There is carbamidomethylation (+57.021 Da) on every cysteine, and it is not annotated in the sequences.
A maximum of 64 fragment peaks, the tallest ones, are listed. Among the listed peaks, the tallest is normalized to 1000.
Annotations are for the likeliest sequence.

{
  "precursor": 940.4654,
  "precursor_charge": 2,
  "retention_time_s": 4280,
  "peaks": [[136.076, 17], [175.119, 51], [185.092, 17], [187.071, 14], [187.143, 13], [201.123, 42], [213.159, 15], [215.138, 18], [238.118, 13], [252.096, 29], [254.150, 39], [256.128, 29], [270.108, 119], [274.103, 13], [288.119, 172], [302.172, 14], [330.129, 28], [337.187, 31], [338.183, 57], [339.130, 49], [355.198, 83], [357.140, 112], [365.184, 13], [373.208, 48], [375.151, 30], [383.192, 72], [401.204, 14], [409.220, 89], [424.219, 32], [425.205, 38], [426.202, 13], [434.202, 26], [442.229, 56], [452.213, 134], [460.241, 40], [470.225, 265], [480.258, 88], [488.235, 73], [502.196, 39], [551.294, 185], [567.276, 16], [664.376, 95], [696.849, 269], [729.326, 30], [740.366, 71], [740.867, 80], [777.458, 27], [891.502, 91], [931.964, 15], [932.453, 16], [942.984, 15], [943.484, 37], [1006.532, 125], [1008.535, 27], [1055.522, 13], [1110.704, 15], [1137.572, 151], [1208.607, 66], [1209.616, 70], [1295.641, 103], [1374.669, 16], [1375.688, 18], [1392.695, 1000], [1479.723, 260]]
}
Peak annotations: {"imm. Y": 136.076, "y1": 175.119, "internal SP": 185.092, "b2": 187.071, "internal TL-CO": 187.143, "internal LS": 201.123, "internal TL": 215.138, "internal PSA-H2O": 238.118, "internal PSA": 256.128, "b3-H2O": 270.108, "b3": 288.119, "internal TLS": 302.172, "y2": 338.183, "a4": 373.208, "b4-H2O": 383.192, "b4": 401.204, "y3": 409.220, "a5": 460.241, "b5-H2O": 470.225, "y4": 480.258, "b5": 488.235, "internal PSAMD": 502.196, "y5": 551.294, "b6-H2O": 567.276, "y6": 664.376, "y13^2+": 696.849, "y14^2+": 740.366, "y14^2+ isotope": 740.867, "y7": 777.458, "y8": 891.502, "y9": 1006.532, "y10": 1137.572, "y11": 1208.607, "y11 isotope": 1209.616, "y12": 1295.641, "y13-H2O": 1374.669, "y13": 1392.695, "y14": 1479.723}
Best match: EGTLSPSAMDNLIAAAYR
ID confidence: 0.99
Modified residues: none; Formula: C80H130N22O28S; Theoretical neutral mass: 1878.9146 Da; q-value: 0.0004; Protein match: Photosystem I-associated linker protein CpcL (cpcL, P74625); Location: 34-51; Organism: Synechocystis sp.; Neutral mass: 1878.916 Da; Specificity: one end was not made by the enzyme

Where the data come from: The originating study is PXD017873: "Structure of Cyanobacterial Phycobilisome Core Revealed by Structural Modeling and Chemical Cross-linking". Sample species: Synechocystis sp. PCC 6803 substr. GT-S. The peptides result from digestion with trypsin. Acquired on Q Exactive HF.